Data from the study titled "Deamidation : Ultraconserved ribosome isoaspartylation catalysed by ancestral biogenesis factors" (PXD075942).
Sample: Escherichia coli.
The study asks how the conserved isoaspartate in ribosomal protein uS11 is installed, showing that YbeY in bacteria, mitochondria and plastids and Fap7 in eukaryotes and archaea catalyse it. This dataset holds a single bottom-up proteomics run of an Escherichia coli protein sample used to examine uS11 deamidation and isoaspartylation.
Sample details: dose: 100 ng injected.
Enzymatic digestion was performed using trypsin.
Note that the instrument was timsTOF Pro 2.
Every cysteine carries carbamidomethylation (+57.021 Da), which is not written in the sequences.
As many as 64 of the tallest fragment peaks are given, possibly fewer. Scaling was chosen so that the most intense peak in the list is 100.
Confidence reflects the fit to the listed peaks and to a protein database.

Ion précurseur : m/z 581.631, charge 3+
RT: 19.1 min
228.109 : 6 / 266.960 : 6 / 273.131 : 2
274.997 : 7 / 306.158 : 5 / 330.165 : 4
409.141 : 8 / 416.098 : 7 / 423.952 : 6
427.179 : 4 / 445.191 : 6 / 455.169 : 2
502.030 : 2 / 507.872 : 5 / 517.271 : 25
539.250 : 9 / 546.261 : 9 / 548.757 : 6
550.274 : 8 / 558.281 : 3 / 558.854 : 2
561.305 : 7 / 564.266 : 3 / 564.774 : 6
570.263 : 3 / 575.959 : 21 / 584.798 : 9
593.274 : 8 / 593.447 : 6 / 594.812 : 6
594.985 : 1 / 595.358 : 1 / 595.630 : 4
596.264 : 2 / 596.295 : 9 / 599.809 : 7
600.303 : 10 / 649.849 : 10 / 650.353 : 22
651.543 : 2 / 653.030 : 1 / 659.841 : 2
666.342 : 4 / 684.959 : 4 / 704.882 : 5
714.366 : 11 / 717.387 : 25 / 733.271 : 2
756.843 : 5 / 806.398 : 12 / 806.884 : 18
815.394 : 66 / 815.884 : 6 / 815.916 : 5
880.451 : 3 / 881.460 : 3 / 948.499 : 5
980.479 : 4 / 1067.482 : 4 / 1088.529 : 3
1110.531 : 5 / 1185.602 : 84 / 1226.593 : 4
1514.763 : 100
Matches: {"LDSELPAHYTVPTGSR": 0.99}
Protein match: ATP-dependent RNA helicase HrpB (hrpB, P37024); Residues: 699-714; Residues the ladder does not order: A7-H8, P12-R16
Identified fragments: 306.158 [internal-PAH], 330.165 [internal-SEL], 427.179 [b4-H2O], 445.191 [b4], 517.271 [y5], 558.281 [b5], 564.266 [b10²⁺], 570.263 [internal-PAHYT], 575.959 [precursor-NH3³⁺], 584.798 [y11-NH3²⁺], 649.849 [y12²⁺], 714.366 [y13²⁺], 717.387 [y7], 806.398 [y15-H2O²⁺], 806.884 [y15-NH3²⁺], 815.394 [y15²⁺], 880.451 [y8], 1088.529 [y10], 1185.602 [y11], 1226.593 [b11], 1514.763 [y14]